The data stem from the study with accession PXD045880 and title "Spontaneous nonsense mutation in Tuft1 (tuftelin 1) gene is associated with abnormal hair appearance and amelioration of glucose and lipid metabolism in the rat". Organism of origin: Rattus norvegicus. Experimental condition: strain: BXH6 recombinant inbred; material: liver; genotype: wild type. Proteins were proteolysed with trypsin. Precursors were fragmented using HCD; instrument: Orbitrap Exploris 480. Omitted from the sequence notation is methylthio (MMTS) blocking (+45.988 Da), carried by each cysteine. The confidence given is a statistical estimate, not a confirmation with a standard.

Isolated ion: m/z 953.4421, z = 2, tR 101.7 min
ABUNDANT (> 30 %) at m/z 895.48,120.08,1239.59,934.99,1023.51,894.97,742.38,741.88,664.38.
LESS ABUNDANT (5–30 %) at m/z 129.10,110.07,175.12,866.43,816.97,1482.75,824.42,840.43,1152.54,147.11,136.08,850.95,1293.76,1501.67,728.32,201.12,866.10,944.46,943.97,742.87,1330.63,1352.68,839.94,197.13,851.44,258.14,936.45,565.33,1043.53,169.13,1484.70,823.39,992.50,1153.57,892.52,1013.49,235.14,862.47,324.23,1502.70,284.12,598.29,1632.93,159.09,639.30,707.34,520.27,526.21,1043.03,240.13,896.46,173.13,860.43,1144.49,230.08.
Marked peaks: 147.11 (y1 +K), 565.33 (y5), 824.42 (y8 +GSD), 1023.51 (y11 +AGA), 1152.54 (y12 +E), 1239.59 (y13 +S), 1352.68 (y14 +L), 1501.67 (y15 +C), 258.14 (b3 +LGS), 129.10 (y1-18), 240.13 (b3-18), 120.08 (immonium F)
Suggested sequence: LGSFCLSEAGAGSDSFALK 99%
Mods: only the fixed ones; Theoretical neutral mass: 1904.8648 Da; Matched intensity: 25%; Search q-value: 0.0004; Protein match: Short/branched chain specific acyl-CoA dehydrogenase, mitochondrial (Acadsb, P70584); Location: 171-189; Observed mass: 1904.870 Da; Residues the ladder does not order: L1-S3, A9-A11, G12-D14, S15-L18